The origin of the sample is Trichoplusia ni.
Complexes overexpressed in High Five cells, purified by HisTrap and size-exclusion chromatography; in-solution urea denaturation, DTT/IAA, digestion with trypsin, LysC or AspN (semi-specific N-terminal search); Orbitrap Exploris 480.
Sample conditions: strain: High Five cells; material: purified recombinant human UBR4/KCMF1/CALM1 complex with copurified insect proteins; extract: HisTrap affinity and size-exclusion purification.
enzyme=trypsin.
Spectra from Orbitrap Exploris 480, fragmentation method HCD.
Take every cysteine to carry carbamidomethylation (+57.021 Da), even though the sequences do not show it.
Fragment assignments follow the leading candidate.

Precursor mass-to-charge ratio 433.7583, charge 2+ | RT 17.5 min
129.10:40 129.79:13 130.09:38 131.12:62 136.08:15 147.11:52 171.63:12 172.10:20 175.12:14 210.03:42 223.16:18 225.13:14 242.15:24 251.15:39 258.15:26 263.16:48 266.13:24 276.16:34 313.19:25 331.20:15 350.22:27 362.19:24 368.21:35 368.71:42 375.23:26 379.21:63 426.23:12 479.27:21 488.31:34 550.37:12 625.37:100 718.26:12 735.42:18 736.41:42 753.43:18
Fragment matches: y_1 (147.11) | y_2 (276.16) | y_3 (375.23) | y_4 (488.31) | y_5 (625.37) | y_5^2 (313.19) | y_6 (753.43) | b_2 (242.15) | b_3 (379.21) | y_1-H2O (129.10) | y_1-NH3 (130.09) | y_2-H2O (258.15) | y_6-H2O (735.42) | y_6-NH3 (736.41) | y_6-H2O^2 (368.21) | y_6-NH3^2 (368.71) | b_2-NH3 (225.13) | b_3-NH3 (362.19) | int HL-CO (223.16) | int HL (251.15) | int QH (266.13) | int HLV (350.22) | int HLVE (479.27)
Peptide candidates: {"IQHLVEK": 0.75, "LQHLIDK": 0.25}